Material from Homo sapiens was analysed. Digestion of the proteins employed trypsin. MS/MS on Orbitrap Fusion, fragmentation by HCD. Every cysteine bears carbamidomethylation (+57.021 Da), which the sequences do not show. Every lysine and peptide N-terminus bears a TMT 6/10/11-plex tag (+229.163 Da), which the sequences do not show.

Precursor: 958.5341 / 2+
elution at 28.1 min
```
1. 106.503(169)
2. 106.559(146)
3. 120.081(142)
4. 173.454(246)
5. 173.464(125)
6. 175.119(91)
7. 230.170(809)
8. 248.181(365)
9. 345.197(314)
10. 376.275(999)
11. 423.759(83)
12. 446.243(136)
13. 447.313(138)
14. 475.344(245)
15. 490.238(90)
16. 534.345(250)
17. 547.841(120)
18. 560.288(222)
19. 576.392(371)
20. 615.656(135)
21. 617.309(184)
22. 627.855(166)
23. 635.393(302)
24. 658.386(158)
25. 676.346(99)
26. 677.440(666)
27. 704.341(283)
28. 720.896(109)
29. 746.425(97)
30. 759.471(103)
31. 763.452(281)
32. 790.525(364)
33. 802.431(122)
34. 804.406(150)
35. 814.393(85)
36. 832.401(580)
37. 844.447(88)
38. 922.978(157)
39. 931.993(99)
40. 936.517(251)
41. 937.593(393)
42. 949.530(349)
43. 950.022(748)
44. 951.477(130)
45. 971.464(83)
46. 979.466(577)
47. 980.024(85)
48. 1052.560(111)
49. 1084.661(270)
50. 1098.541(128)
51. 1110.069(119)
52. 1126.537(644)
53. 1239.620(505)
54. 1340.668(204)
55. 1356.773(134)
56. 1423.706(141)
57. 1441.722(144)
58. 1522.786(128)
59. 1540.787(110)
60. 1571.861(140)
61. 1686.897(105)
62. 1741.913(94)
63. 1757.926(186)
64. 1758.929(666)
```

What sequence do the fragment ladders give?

The uncharged mass of the precursor at m/z 958.5341 (2+) is 1915.054 Da.

With water plus a proton (19.018) as the starting point, the y ladder from the C-terminus reads:
y1 376.275: +357.257 = K(+229.16)
y2 475.344: +99.069 = V
y3 576.392: +101.048 = T
y4 677.440: +101.048 = T
y5 790.525: +113.085 = L/I
y6 937.593: +147.068 = F
y7 1084.661: +147.068 = F
y? 1356.773: +272.112 = residues not identified by this step
y? 1571.861: +215.088 = a gap that fits N + T, or Q + S (order open)
From the end of the y ladder to the whole peptide (MH+): 344.20 = D with the terminal +229.16

Take a proton (1.007) as the start and read the b series from the N-terminus:
b1 345.197: +344.190 = D with the terminal +229.16
b2 446.243: +101.046 = T
b3 560.288: +114.045 = N
b4 617.309: +57.021 = G
b5 704.341: +87.032 = S
b6 832.401: +128.060 = Q
b7 979.466: +147.065 = F
b8 1126.537: +147.071 = F
b9 1239.620: +113.083 = L/I
b10 1340.668: +101.048 = T
b11 1441.722: +101.054 = T
b12 1540.787: +99.065 = V
What is left from the last b ion to MH+ less water: 357.26 = K(+229.16)

Sequence matched: DTNGSQFFITTVK (theoretical mass 1915.046 Da). The mass differences alone cannot distinguish L from I.

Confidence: 0.99
Interpreted peaks: 120.08 (imm(F)), 230.17 (intact tag), 345.20 (b1+), 376.28 (y1+), 446.24 (b2+), 475.34 (y2+), 560.29 (b3+), 576.39 (y3+), 617.31 (b4+), 676.35 (a5+), 677.44 (y4+), 704.34 (b5+), 790.53 (y5+), 804.41 (a6+), 814.39 (b6-H2O+), 832.40 (b6+), 937.59 (y6+), 949.53 (precursor-H2O++), 950.02 (precursor-NH3++), 951.48 (a7+), 979.47 (b7+), 1084.66 (y7+), 1098.54 (a8+), 1126.54 (b8+), 1239.62 (b9+), 1340.67 (b10+), 1356.77 (y10+), 1423.71 (b11-H2O+), 1441.72 (b11+), 1522.79 (b12-H2O+), 1540.79 (b12+), 1571.86 (y12+)